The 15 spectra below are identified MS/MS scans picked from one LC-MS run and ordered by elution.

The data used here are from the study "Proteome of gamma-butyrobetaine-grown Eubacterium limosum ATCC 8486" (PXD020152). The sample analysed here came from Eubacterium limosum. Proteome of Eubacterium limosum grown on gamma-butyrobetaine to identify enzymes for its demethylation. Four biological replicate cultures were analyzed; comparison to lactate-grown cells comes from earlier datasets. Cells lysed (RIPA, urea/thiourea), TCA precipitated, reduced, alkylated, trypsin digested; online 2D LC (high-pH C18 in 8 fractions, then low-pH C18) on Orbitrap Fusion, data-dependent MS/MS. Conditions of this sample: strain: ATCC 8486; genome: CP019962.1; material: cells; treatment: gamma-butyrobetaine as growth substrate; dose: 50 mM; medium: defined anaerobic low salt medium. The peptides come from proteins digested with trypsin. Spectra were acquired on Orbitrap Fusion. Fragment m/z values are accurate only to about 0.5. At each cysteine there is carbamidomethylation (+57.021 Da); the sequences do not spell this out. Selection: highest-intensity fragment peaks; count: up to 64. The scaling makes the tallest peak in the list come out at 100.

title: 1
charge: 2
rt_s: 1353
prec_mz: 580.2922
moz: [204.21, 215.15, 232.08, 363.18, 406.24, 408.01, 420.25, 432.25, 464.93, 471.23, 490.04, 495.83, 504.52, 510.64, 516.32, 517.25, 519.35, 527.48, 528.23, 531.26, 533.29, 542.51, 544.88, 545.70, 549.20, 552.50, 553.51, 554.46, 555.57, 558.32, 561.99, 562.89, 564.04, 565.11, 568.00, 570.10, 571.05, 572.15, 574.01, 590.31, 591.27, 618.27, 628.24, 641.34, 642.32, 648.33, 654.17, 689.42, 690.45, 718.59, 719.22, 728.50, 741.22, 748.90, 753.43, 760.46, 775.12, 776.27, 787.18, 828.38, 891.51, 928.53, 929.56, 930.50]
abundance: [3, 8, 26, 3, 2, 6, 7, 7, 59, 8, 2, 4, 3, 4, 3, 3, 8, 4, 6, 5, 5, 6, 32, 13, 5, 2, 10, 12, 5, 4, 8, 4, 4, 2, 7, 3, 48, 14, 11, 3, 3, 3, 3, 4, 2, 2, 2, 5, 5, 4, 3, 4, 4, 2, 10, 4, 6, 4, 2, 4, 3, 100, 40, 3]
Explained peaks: 432.25 y4, 519.35 y5 +S, 618.27 y6 +V, 689.42 y7 +A, 760.46 y8 +A, 928.53 y10 +PA, 464.93 y10++, 544.88 y11++ +C, 232.08 b2 +AC, 471.23 b5 +PAA, 641.34 b7 +AV, 728.50 b8 +S, 571.05 prec-H2O++, 929.56 y10 iso1
ID: ACPAAAVSGEVK (0.99)
Molecular formula: C48H82N14O17S
Share of listed intensity explained: 59%
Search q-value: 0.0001
Observed mass: 1158.570 Da

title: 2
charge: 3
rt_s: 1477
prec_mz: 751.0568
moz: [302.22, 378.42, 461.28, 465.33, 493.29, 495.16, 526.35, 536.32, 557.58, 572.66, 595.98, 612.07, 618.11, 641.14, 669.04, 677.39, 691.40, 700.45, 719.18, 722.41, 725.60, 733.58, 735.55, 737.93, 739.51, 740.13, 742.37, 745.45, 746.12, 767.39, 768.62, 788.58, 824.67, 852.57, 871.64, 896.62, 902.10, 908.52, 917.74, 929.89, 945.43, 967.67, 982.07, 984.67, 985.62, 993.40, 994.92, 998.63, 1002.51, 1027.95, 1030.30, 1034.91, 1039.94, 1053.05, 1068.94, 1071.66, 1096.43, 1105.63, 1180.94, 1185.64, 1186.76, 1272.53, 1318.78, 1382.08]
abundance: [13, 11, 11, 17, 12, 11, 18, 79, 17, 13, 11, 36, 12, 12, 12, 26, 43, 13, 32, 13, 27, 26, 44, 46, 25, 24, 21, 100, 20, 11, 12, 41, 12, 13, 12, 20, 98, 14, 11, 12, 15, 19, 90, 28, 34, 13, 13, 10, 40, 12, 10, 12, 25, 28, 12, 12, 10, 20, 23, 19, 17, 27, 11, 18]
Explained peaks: 733.58 y7, 984.67 y10 +GGH, 1071.66 y11 +S, 536.32 y11++, 1185.64 y12 +N, 700.45 y14++ +LT, 618.11 y18+++, 557.58 b5, 1180.94 b11, 1382.08 b14 +SGG, 691.40 b14++, 788.58 b16++ +HG, 526.35 b16+++, 1002.51 b20++, 669.04 b20+++, 1053.05 b21++ +T, 967.67 y10-NH3, 735.55 b7-H2O, 725.60 a7, 824.67 a8, 852.57 b8 or y8-H2O, 745.45 prec-H2O+++, 1186.76 y12 iso1
ID: VVSDRPVVLTNSGGHGGWANTK (0.99)
Molecular formula: C97H155N31O31
Share of listed intensity explained: 43%
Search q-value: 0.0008
Observed mass: 2250.149 Da

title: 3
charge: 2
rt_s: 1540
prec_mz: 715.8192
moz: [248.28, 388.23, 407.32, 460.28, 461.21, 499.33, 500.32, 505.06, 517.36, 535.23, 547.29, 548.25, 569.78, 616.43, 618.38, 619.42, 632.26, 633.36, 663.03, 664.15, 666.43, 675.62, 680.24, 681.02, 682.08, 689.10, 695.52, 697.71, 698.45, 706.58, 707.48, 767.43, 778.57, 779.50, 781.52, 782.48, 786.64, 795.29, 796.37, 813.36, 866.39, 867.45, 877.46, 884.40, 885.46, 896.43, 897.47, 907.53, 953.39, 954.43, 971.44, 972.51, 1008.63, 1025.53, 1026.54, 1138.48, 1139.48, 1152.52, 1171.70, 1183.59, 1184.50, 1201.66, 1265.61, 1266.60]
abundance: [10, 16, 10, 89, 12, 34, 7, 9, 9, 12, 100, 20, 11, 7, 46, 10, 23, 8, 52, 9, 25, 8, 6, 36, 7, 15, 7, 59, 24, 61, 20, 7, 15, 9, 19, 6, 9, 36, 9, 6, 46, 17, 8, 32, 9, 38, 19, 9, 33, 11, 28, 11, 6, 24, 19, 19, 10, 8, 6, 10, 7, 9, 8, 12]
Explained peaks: 248.28 y2 +TK, 460.28 y4 +PD, 547.29 y5 +S, 618.38 y6 +A, 781.52 y7 +Y, 896.43 y8 +D, 1025.53 y9 +E, 1138.48 y10 +L, 569.78 y10++, 535.23 b4, 813.36 b6 +DY, 884.40 b7 +A, 971.44 b8 +S, 1183.59 b10 +PD, 388.23 b3-H2O, 517.36 b4-H2O, 632.26 b5-H2O, 795.29 b6-H2O, 866.39 b7-H2O, 953.39 b8-H2O, 1266.60 b11-H2O, 706.58 prec-H2O++, 461.21 y4 iso1, 548.25 y5 iso1, 619.42 y6 iso1, 633.36 b5-H2O iso1, 782.48 y7 iso1, 796.37 b6-H2O iso1, 867.45 b7-H2O iso1, 885.46 b7 iso1, 897.47 y8 iso1, 954.43 b8-H2O iso1, 972.51 b8 iso1, 1026.54 y9 iso1, 1139.48 y10 iso1, 1184.50 b10 iso1
ID: EYLEDYASPDTK (0.99)
Molecular formula: C63H91N13O25
Share of listed intensity explained: 66%
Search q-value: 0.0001
Observed mass: 1429.624 Da

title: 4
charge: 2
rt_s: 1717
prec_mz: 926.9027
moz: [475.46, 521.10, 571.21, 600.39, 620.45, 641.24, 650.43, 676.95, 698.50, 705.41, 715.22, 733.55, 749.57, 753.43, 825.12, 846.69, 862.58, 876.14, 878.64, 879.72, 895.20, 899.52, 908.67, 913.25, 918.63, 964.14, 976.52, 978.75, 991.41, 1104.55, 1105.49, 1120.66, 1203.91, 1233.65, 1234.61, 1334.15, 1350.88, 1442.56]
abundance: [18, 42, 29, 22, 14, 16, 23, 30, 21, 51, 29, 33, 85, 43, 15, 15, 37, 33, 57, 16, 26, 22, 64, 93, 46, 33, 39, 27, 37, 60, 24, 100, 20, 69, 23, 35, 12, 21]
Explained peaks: 650.43 y6, 749.57 y7 +V, 878.64 y8 +E, 991.41 y9 +I, 1120.66 y10 +E, 1233.65 y11 +I, 620.45 b5, 733.55 b6 +I, 862.58 b7 +E, 1104.55 b9 +IE, 1203.91 b10 +V, 705.41 a6, 521.10 b4 or y5, 879.72 y8 iso1, 1105.49 b9 iso1, 1234.61 y11 iso1
ID: M[Oxidation]EDEVIEIEVEDDGSK (0.90)
Molecular formula: C75H121N17O35S
Share of listed intensity explained: 50%
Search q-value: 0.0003
Observed mass: 1851.791 Da

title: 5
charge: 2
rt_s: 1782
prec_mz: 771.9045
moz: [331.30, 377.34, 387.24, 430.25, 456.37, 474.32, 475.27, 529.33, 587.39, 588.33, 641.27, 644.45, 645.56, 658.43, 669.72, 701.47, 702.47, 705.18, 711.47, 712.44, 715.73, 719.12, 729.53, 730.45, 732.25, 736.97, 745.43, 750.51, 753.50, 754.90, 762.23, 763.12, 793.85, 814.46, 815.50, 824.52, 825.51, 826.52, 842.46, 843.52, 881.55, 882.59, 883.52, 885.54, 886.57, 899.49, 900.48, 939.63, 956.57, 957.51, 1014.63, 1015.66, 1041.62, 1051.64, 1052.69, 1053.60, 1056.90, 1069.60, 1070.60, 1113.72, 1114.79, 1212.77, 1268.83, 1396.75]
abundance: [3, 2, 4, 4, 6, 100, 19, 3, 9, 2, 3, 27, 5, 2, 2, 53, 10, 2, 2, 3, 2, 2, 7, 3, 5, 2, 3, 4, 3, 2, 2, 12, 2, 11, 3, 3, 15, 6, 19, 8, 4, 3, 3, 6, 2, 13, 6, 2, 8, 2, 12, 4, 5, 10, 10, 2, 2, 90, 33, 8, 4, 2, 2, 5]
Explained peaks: 377.34 y3 +TEK, 474.32 y4 +P, 587.39 y5 +L, 644.45 y6 +G, 701.47 y7 +G, 814.46 y8 +L, 885.54 y9 +A, 1014.63 y10 +E, 1113.72 y11 +V, 1212.77 y12 +V, 331.30 b3 +NSE, 430.25 b4 +V, 529.33 b5 +V, 658.43 b6 +E, 729.53 b7 +A, 842.46 b8 +L, 899.49 b9 +G, 956.57 b10 +G, 1069.60 b11 +L, 1396.75 b14 +PTE, 456.37 y4-H2O, 641.27 b6-NH3, 711.47 b7-H2O, 712.44 b7-NH3, 824.52 b8-H2O, 825.51 b8-NH3, 881.55 b9-H2O, 1051.64 b11-H2O, 1052.69 b11-NH3, 1041.62 a11, 763.12 prec-H2O++, 475.27 y4 iso1, 588.33 y5 iso1, 645.56 y6 iso1, 702.47 y7 iso1, 730.45 b7 iso1, 815.50 y8 iso1, 826.52 b8-NH3 iso1, 843.52 b8 iso1, 886.57 y9 iso1, 900.48 b9 iso1, 957.51 b10 iso1, 1015.66 y10 iso1, 1053.60 b11-NH3 iso1, 1070.60 b11 iso1, 1114.79 y11 iso1
ID: NSEVVEALGGLPTEK (0.99)
Molecular formula: C66H111N17O25
Share of listed intensity explained: 93%
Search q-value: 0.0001
Observed mass: 1541.794 Da

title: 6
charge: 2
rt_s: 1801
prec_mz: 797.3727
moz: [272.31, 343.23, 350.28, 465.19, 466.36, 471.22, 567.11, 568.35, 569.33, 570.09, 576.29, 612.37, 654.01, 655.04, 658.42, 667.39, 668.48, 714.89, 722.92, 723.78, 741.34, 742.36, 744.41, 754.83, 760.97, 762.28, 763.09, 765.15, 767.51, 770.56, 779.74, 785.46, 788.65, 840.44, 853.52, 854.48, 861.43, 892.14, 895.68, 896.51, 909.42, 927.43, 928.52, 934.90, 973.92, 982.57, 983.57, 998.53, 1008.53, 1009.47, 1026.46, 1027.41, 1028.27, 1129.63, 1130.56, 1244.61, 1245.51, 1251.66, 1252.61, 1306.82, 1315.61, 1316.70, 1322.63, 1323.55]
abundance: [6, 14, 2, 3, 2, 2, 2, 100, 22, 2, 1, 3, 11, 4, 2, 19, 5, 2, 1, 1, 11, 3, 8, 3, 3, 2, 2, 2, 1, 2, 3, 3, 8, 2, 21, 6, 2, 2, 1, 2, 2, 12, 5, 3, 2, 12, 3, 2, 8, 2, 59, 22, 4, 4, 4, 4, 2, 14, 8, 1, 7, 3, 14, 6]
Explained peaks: 272.31 y2 +PR, 343.23 y3 +A, 471.22 y5 +GA, 568.35 y6 +P, 667.39 y7 +V, 853.52 y9 +GE, 982.57 y10 +E, 1129.63 y11 +F, 1244.61 y12 +D, 1315.61 y13 +A, 658.42 y13++, 465.19 b4, 612.37 b5 +F, 741.34 b6 +E, 927.43 b8 +GE, 1026.46 b9 +V, 1251.66 b12 +PGA, 1322.63 b13 +A, 909.42 b8-H2O, 1008.53 b9-H2O, 998.53 a9, 788.65 prec-H2O++, 569.33 y6 iso1, 668.48 y7 iso1, 742.36 b6 iso1, 854.48 y9 iso1, 928.52 b8 iso1, 983.57 y10 iso1, 1009.47 b9-H2O iso1, 1027.41 b9 iso1, 1245.51 y12 iso1, 1252.61 b12 iso1, 1316.70 y13 iso1, 1323.55 b13 iso1
ID: FMADFEGEVPGAAPR (0.99)
Molecular formula: C71H104N18O22S
Share of listed intensity explained: 84%
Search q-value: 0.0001
Observed mass: 1592.731 Da

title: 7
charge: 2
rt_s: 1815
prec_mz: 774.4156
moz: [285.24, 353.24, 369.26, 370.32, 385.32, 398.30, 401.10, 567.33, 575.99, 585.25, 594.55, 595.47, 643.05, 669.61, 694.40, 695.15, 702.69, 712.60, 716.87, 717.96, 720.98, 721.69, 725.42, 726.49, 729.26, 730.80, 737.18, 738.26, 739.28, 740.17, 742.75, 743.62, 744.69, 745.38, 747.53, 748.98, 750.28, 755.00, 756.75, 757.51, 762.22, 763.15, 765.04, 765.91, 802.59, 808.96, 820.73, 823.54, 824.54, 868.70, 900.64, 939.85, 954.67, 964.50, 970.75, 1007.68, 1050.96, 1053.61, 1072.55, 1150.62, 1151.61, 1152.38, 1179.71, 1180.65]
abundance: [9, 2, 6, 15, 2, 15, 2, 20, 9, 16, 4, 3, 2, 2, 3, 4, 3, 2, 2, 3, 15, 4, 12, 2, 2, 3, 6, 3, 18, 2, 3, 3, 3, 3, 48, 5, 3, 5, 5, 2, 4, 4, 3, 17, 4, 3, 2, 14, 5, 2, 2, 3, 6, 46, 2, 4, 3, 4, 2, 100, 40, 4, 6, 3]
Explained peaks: 369.26 y3 +PPR, 726.49 y6 +EVE, 823.54 y7 +P, 954.67 y8 +M, 1053.61 y9 +V, 1150.62 y10 +P, 575.99 y10++, 285.24 b3 +VAN, 398.30 b4 +I, 594.55 b6 +PV, 725.42 b7 +M, 1179.71 b11, 370.32 a4, 824.54 y7 iso1, 1151.61 y10 iso1, 1180.65 b11 iso1
ID: VANIPVMPEVEPPR (0.99)
Molecular formula: C69H114N18O20S
Share of listed intensity explained: 45%
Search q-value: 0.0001
Observed mass: 1546.817 Da

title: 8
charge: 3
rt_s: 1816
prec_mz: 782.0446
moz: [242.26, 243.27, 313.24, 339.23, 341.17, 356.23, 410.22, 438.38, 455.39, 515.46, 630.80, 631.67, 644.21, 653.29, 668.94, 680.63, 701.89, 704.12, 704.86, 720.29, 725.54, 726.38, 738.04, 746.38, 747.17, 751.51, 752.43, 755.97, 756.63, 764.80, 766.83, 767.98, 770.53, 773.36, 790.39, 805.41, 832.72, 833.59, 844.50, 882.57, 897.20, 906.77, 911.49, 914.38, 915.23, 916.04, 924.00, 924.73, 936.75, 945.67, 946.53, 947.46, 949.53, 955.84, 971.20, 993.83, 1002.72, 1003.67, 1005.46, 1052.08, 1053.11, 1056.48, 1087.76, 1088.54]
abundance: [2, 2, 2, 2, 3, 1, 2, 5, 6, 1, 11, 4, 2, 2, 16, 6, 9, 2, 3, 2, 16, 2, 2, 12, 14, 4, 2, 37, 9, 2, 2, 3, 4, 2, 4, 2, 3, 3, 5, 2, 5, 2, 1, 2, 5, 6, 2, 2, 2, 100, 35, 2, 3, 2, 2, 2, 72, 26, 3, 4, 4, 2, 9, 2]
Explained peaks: 805.41 y7, 897.20 y15++, 945.67 y16++ +P, 630.80 y16+++, 1002.72 y17++ +N, 668.94 y17+++, 1052.08 y18++ +V, 701.89 y18+++, 1087.76 y19++ +A, 725.54 y19+++, 242.26 b3 +GIA, 341.17 b4 +V, 455.39 b5 +N, 770.53 b14++, 704.86 b13-H2O++
ID: GIAVNPECNNILMLHGDAYSR (0.99)
Molecular formula: C99H158N30O32S2
Share of listed intensity explained: 52%
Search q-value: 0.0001
Observed mass: 2343.112 Da

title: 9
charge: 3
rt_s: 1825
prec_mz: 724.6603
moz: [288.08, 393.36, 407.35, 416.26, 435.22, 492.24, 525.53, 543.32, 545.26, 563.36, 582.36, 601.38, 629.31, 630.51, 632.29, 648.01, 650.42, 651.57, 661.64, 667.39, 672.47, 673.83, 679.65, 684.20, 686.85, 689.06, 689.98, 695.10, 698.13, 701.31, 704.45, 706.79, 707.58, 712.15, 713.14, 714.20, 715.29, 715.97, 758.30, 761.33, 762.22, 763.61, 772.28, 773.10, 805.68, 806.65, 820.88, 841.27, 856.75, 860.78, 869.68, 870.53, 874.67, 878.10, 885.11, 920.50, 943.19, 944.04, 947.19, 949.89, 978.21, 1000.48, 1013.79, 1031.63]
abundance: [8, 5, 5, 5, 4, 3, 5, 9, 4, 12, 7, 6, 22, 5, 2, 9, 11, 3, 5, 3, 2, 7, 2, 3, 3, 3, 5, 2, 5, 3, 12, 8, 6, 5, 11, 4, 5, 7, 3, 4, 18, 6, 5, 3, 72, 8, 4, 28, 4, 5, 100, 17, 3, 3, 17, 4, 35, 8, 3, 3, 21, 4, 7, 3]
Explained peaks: 629.31 y5, 582.36 y9++, 648.01 y10++ +M, 704.45 y11++ +L, 762.22 y12++ +D, 805.68 y13++ +S, 841.27 y14++ +A, 869.68 y15++ +G, 943.19 y16++ +F, 1000.48 y17++ +D, 288.08 b3 +DGD, 435.22 b4 +F, 492.24 b5 +G, 563.36 b6 +A, 650.42 b7 +S, 820.88 b15++, 1031.63 y8-H2O, 545.26 b6-H2O, 632.29 b7-H2O, 630.51 y5 iso1, 651.57 b7 iso1
ID: DGDFGASDLMNYTRPEVER (0.99)
Molecular formula: C91H138N26O34S
Share of listed intensity explained: 60%
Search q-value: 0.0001
Observed mass: 2170.959 Da

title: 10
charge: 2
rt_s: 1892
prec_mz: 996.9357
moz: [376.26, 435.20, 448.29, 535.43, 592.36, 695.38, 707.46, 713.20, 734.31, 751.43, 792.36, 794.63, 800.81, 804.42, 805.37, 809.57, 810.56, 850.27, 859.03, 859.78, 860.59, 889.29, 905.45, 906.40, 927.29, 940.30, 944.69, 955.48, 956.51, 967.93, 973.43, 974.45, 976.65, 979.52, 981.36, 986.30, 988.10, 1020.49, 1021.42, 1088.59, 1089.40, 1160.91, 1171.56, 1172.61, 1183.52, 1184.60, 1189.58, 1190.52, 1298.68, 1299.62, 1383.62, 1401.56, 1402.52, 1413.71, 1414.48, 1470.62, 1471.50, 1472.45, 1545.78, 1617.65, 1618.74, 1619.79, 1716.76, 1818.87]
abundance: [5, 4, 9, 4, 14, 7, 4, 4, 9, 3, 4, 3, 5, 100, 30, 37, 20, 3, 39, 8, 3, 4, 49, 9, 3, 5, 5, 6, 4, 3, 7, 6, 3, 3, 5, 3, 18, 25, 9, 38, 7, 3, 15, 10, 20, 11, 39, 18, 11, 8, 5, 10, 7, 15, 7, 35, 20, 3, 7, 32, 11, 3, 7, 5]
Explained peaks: 448.29 y3 +CIR, 535.43 y4 +S, 592.36 y5 +G, 804.42 y7 +PD, 905.45 y8 +T, 1020.49 y9 +D, 1183.52 y10 +Y, 1298.68 y11 +D, 1413.71 y12 +D, 1470.62 y13 +G, 1617.65 y14 +F, 809.57 y14++, 1716.76 y15 +V, 859.03 y15++, 376.26 b3 +IYV, 695.38 b6 +FGD, 973.43 b8 +DY, 1088.59 b9 +D, 1189.58 b10 +T, 1401.56 b12 +PD, 1545.78 b14 +GS, 1818.87 b16 +CI, 792.36 b7-H2O, 955.48 b8-H2O, 1171.56 b10-H2O, 1383.62 b12-H2O, 988.10 prec-H2O++, 805.37 y7 iso1, 906.40 y8 iso1, 956.51 b8-H2O iso1, 1021.42 y9 iso1, 1089.40 b9 iso1, 1172.61 b10-H2O iso1, 1184.60 y10 iso1, 1190.52 b10 iso1, 1299.62 y11 iso1, 1402.52 b12 iso1, 1471.50 y13 iso1, 1618.74 y14 iso1
ID: IYVFGDDYDTPDGSCIR (0.99)
Molecular formula: C87H125N21O31S
Share of listed intensity explained: 85%
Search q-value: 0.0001
Observed mass: 1991.857 Da

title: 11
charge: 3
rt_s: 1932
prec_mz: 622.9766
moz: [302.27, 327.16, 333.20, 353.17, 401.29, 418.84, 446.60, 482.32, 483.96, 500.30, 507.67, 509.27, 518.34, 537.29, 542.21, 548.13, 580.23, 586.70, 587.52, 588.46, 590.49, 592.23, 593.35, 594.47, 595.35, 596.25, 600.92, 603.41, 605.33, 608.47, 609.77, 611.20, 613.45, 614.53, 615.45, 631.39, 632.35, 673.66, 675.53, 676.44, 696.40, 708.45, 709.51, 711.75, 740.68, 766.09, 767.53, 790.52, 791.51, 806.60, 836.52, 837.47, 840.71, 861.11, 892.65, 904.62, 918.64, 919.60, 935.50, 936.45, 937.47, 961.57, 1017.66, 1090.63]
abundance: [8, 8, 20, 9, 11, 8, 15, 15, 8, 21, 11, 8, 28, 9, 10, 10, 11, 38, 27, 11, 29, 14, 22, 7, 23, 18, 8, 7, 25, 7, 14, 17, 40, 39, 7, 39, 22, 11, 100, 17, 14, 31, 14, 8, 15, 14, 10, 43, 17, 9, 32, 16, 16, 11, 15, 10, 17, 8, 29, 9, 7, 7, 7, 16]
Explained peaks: 333.20 y3 +GEK, 593.35 y5 +FI, 708.45 y6 +D, 836.52 y7 +Q, 418.84 y7++, 935.50 y8 +V, 590.49 y10++ +PM[Oxidation], 675.53 y12++ +IG, 790.52 y14++ +TE, 518.34 b5, 631.39 b6 +I, 861.11 b16++, 500.30 b5-H2O, 613.45 b6-H2O, 603.41 a6, 594.47 y5 iso1, 709.51 y6 iso1, 837.47 y7 iso1, 936.45 y8 iso1
ID: STVTEIGPM[Oxidation]VQDFIGEK (0.99)
Molecular formula: C81H131N19O29S
Share of listed intensity explained: 45%
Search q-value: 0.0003
Observed mass: 1865.908 Da

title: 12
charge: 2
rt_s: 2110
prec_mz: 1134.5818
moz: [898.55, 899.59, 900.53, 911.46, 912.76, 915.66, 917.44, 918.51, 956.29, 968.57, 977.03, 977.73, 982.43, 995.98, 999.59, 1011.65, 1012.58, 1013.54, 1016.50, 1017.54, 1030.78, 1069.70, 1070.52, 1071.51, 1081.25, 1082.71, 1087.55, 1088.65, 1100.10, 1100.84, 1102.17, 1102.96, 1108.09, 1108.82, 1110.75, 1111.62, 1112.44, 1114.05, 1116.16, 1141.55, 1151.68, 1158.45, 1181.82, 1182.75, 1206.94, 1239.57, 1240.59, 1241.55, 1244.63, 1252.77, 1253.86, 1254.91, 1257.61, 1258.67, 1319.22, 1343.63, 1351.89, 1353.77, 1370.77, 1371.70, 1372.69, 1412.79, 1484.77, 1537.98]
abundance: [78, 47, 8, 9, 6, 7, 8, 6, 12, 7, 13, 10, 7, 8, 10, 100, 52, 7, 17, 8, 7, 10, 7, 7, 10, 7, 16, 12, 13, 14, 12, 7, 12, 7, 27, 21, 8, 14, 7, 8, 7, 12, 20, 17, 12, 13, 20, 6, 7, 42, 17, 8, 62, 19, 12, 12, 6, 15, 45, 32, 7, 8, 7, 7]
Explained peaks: 898.55 y10, 1011.65 y11 +L, 1110.75 y12 +V, 1181.82 y13 +A, 1252.77 y14 +A, 1351.89 y15 +V, 1537.98 y17 +DA, 917.44 b8, 1016.50 b9 +V, 1087.55 b10 +A, 1158.45 b11 +A, 1257.61 b12 +V, 1370.77 b13 +L, 1141.55 b11-NH3, 1239.57 b12-H2O, 1240.59 b12-NH3, 1353.77 b13-NH3, 899.59 y10 iso1, 1012.58 y11 iso1, 1017.54 b9 iso1, 1088.65 b10 iso1, 1111.62 y12 iso1, 1182.75 y13 iso1, 1241.55 b12-NH3 iso1, 1253.86 y14 iso1, 1258.67 b12 iso1, 1371.70 b13 iso1
ID: ENMDQLDAVAAVLPAGTLSGAPK (0.90)
Molecular formula: C97H162N26O34S
Share of listed intensity explained: 69%
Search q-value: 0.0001
Observed mass: 2267.149 Da

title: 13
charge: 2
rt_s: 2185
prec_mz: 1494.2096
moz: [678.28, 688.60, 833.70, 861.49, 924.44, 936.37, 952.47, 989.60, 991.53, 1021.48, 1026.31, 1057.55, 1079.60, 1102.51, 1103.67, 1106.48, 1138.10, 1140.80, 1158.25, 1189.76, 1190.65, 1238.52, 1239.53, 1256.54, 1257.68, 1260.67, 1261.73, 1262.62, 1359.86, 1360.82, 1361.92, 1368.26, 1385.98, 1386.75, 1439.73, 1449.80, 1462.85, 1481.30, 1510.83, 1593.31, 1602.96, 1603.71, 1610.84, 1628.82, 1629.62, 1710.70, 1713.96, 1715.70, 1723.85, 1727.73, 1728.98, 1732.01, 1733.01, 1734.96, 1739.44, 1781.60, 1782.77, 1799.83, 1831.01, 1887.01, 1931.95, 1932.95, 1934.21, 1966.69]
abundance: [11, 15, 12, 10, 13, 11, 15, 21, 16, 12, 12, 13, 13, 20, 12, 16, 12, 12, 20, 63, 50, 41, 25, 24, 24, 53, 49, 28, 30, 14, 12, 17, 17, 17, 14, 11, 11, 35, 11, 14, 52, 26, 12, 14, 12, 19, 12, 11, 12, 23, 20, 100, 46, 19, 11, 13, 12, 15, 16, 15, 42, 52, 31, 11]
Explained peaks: 688.60 y7, 989.60 y10 +EAT, 1102.51 y11 +L, 1189.76 y12 +S, 1260.67 y13 +A, 1359.86 y14 +V, 1602.96 y16 +NE, 1732.01 y17 +E, 1831.01 y18 +V, 1931.95 y19 +T, 1256.54 b12, 1628.82 b15 +ENE, 1727.73 b16 +V, 1713.96 y17-H2O, 1238.52 b12-H2O, 1710.70 b16-NH3, 1103.67 y11 iso1, 1190.65 y12 iso1, 1261.73 y13 iso1, 1360.82 y14 iso1, 1733.01 y17 iso1, 1932.95 y19 iso1
ID: GSYADEYGNVTVENEVASLEATSIAQAAK (0.90)
Molecular formula: C127H199N33O50
Share of listed intensity explained: 54%
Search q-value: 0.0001
Observed mass: 2986.405 Da

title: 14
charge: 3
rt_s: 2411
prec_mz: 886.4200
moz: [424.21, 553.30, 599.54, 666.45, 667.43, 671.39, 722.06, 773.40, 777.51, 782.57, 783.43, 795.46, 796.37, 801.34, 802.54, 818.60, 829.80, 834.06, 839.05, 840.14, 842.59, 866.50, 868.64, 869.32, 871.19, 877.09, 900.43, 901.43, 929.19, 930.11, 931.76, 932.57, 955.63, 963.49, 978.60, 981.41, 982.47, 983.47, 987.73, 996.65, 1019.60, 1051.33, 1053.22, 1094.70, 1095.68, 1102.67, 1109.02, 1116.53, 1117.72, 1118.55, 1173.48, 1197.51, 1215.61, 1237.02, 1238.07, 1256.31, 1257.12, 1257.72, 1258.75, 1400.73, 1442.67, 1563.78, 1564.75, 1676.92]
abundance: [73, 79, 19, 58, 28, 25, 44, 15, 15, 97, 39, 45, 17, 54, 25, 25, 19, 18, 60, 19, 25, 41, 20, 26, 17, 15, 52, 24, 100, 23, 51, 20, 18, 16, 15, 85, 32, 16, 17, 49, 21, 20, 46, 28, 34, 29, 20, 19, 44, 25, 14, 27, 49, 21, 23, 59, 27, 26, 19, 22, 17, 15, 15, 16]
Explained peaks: 424.21 y3 +NYK, 553.30 y4 +E, 666.45 y5 +L, 795.46 y6 +E, 866.50 y7 +A, 981.41 y8 +D, 1094.70 y9 +L, 1257.72 y10 +Y, 1442.67 y12 +GQ, 722.06 y12++, 929.19 y16++, 978.60 y17++ +V, 1237.02 y22++, 801.34 b8, 900.43 b9 +V, 1116.53 b11 +DT, 1215.61 b12 +V, 1400.73 b14 +GQ, 1563.78 b15 +Y, 782.57 b15++, 1676.92 b16 +L, 839.05 b16++, 931.76 b18++ +DA, 996.65 b19++ +E, 1053.22 b20++ +L, 1117.72 b21++ +E, 1256.31 b23++ +NY, 963.49 y8-H2O, 599.54 b12-H2O++, 987.73 b19-H2O++, 773.40 a8 or b15-H2O++, 667.43 y5 iso1, 796.37 y6 iso1, 901.43 b9 iso1, 982.47 y8 iso1, 1258.75 y10 iso1, 1564.75 b15 iso1
ID: AIEDEGSVVDTVGQYLDAELENYK (0.99)
Molecular formula: C115H177N27O45
Share of listed intensity explained: 71%
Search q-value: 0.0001
Observed mass: 2656.238 Da

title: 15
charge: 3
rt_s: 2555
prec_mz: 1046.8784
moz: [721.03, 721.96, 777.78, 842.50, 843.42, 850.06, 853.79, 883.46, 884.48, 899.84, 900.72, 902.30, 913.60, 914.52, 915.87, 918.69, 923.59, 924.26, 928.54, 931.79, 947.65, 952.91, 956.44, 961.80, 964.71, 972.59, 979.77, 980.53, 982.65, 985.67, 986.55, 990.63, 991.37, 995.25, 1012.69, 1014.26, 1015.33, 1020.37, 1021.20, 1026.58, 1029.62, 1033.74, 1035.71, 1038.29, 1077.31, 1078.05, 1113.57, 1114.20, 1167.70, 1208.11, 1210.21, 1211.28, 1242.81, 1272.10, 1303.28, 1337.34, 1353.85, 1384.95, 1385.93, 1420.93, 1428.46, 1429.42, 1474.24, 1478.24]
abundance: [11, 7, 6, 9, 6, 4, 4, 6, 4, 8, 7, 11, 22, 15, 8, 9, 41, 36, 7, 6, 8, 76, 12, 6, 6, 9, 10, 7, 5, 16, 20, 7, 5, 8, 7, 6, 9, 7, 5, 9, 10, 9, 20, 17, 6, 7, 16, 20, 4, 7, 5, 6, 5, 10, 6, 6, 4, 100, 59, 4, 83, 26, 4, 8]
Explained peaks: 913.60 y8, 1026.58 y9 +L, 721.03 y12++ +REE, 956.44 y16++, 1012.69 y17++ +I, 1077.31 y18++ +E, 1272.10 y21++ +EIM[Oxidation], 1384.95 y23++ +PE, 923.59 y23+++, 1428.46 y24++ +S, 952.91 y24+++, 985.67 y25+++ +V, 986.55 b9, 850.06 b15++, 1113.57 b19++, 914.52 y8 iso1
ID: ALVSPEEIM[Oxidation]EIIDEIREELPTELVQAR (0.90)
Molecular formula: C136H228N34O48S
Share of listed intensity explained: 50%
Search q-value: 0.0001
Observed mass: 3137.613 Da